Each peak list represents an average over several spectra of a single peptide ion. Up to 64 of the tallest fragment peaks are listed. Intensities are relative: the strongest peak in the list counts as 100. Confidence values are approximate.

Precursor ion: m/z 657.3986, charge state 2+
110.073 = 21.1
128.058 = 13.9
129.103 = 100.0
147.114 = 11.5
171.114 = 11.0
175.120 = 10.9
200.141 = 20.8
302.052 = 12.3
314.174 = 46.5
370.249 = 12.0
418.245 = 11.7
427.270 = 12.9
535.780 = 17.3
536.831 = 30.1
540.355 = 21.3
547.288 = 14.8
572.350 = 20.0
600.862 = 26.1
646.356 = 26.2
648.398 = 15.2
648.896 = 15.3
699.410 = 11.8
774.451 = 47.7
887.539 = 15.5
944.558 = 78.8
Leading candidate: LGAKGIKVEVSGR (confidence 0.99)
PTMs: none; Chemical formula: C57H104N18O17; Monoisotopic mass: 1312.7827 Da; Intensity explained: 62%; Backbone bonds with an ion: 10 of 12; Protein: Small ribosomal subunit protein uS3 (rpsC, P0A7V3)
Annotated peaks: 944.558 y9, 774.451 y7, 536.831 y10^2, 646.356 y6, 600.862 y12^2, 540.355 b6, 200.141 int(AK), 572.350 y11^2, 887.539 y8, 648.896 precursor-NH3^2, 648.398 precursor-H2O^2, 547.288 y5, 427.270 b5, 370.249 b4, 418.245 y4, 171.114 b2, 175.120 y1

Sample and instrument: Organism of origin: Escherichia coli. Acquired with HCD fragmentation.